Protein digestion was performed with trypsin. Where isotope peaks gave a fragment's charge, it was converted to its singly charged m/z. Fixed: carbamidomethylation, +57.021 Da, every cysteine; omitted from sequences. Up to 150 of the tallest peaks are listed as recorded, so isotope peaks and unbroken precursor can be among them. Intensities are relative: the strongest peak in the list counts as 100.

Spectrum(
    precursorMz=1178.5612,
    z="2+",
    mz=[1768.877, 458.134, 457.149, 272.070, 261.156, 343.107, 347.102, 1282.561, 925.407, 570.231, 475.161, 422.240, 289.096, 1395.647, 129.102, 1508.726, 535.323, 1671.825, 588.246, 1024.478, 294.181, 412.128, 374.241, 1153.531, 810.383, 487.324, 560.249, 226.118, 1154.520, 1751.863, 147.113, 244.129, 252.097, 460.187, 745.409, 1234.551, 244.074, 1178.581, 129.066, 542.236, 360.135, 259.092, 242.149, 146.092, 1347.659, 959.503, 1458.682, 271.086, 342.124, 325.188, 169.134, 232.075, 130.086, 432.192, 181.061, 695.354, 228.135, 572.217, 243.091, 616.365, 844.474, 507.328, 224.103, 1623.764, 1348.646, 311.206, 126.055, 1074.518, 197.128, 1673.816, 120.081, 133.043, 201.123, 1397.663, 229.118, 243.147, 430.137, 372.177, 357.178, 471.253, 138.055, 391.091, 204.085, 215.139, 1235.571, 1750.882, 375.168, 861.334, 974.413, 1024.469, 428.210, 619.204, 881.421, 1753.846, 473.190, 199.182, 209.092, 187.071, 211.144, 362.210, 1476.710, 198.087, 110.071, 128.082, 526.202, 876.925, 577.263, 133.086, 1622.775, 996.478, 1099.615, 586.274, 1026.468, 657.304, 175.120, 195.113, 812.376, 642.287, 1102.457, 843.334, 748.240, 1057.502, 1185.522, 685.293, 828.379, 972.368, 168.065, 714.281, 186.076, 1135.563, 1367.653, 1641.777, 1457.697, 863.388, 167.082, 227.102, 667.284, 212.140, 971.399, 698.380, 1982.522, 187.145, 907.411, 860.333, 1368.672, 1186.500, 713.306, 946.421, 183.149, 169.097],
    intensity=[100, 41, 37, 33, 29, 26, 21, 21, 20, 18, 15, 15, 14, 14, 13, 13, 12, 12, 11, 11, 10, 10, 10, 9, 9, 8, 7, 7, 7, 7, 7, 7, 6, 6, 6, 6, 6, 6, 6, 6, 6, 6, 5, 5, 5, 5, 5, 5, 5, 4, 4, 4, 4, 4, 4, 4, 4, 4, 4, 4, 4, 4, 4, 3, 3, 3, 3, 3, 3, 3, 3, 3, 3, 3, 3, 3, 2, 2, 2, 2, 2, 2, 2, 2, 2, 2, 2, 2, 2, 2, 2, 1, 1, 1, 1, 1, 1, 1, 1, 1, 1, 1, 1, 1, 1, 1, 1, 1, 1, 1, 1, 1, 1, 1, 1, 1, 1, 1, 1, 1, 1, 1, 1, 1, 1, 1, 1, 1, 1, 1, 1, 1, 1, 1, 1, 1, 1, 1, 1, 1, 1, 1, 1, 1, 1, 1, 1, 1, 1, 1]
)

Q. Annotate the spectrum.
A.
y1 +K: 147.113
y2 +N: 261.156
y3 +I: 374.241
y4 +L: 487.324
y5 +E: 616.365
y6 +E: 745.409
y7 +V: 844.474
y8 +D: 959.503
y10 +CD: 1234.551
y11 +L: 1347.659
y14 +PVQ: 1671.825
y15 +P: 1768.877
b2 +QC: 289.096
b3 +A: 360.135
b4 +D: 475.161
b5 +L: 588.246
b6 +P: 685.293
b8 +PV: 881.421
y1-H2O: 129.102
y1-NH3: 130.086
y2-H2O: 243.147
y2-NH3: 244.129
y9-NH3: 1057.502
y12-H2O: 1457.697
y12-NH3: 1458.682
y15-H2O: 1750.882
y15-NH3: 1751.863
b2-H2O: 271.086
b2-NH3: 272.070
b3-H2O: 342.124
b3-NH3: 343.107
b4-H2O: 457.149
b4-NH3: 458.134
b5-H2O: 570.231
b6-H2O: 667.284
a5: 560.249
a6: 657.304
internal PV-CO: 169.134
internal LP-CO: 183.149
internal AD: 187.071
internal PP: 195.113
internal PV: 197.128
internal DL-CO: 201.123
internal LP: 211.144
internal VQ: 228.135
internal DL: 229.118
internal CA: 232.075
internal QL: 242.149
internal EE: 259.092
internal PPV: 294.181
internal PVQ: 325.188
internal CAD: 347.102
internal EEL: 372.177
internal CDD: 391.091
internal PPVQ: 422.240
internal CADL: 460.187
internal DVEE: 473.190
internal PPVQL: 535.323
internal PPVQLC: 695.354
imm(C(cam)): 133.043

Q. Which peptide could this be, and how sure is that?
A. QCADLPPVQLCDDVEELINK (99%)

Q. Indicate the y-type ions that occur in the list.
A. y1, y2, y3, y4, y5, y6, y7, y8, y10, y11, y14 and y15.

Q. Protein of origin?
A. Uncharacterized protein LOC118279305 isoform X1 (LOC118279305, A0A9R0DWB7, Spodoptera frugiperda), residues 92 to 111; the same sequence is also encoded elsewhere (other genes: 1).